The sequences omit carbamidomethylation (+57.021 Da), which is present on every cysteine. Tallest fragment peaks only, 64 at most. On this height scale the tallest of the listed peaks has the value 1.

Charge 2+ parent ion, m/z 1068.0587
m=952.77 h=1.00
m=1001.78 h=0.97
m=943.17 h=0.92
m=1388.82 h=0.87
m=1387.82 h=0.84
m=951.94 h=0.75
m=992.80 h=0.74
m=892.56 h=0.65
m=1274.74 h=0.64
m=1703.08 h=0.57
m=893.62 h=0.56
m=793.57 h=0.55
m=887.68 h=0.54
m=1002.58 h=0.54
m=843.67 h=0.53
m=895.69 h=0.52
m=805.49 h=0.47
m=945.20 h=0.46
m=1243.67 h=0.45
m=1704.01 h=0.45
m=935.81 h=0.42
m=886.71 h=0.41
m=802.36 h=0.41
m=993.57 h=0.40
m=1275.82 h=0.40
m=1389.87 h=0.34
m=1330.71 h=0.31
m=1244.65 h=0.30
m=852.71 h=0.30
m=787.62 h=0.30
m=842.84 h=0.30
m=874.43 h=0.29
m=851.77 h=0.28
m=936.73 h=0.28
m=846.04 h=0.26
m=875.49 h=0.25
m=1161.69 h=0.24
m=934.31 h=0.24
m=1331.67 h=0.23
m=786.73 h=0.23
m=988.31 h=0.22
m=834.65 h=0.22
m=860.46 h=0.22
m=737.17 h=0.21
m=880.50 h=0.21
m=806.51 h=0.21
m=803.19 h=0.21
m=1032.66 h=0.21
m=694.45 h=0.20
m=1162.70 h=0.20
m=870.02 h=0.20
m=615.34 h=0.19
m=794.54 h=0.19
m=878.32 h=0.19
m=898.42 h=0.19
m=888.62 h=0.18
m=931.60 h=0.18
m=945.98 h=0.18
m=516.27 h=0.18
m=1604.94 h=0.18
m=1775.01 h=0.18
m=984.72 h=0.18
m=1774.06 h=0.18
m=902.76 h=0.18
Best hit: VIAALHSLSGPDLIDTVAEVD
Reliability: confident
Chemical formula: C94H155N23O33; Calculated mass: 2134.1158 Da; Mass error: -6.0 ppm; Matched intensity: 42%; Protein: lipopolysaccharide heptosyltransferase II (waaF, Q88QZ3); Organism: Pseudomonas putida; Precursor neutral mass: 2134.103 Da
Assignments: b(20)++ = 1001.78, b(14) isotope = 1388.82, b(14) = 1387.82, b(9) = 892.56, b(13) = 1274.74, b(17) = 1703.08, b(18)++ = 887.68, b(8) = 805.49, y(12) = 1243.67, b(17) isotope = 1704.01, b(13) isotope = 1275.82, y(13) = 1330.71, y(12) isotope = 1244.65, b(8)-H2O = 787.62, b(9)-H2O = 874.43, b(12) = 1161.69, y(13) isotope = 1331.67, y(16)++ = 834.65, b(8) isotope = 806.51, b(14)++ = 694.45, b(12) isotope = 1162.70, y(6)-H2O = 615.34, b(10)-H2O = 931.60, b(18) isotope = 1775.01, b(18) = 1774.06

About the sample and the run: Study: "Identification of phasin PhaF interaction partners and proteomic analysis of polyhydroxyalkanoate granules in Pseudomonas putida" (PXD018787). Sample organism: Pseudomonas putida KT2440. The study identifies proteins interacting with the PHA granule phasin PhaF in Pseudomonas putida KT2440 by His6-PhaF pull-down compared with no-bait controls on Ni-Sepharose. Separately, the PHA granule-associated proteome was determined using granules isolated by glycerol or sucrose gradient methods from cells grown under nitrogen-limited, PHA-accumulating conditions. Pull-down eluates or isolated PHA granules run briefly on SDS-PAGE, two gel slices trypsin-digested; nanoLC on Acclaim PepMap C18 (110 min gradient), LTQ-Orbitrap Velos positive mode, top-15 CID. The sample: strain: KT2440; material: PHA granules; medium: M63 nitrogen-limited minimal medium with 15 mM sodium octanoate; time: 24 hours; extract: sucrose gradient granule isolation. The peptides result from digestion with trypsin. Measured on LTQ Orbitrap Velos (CID). Fragments were measured at unit resolution, so match them within 0.5 m/z.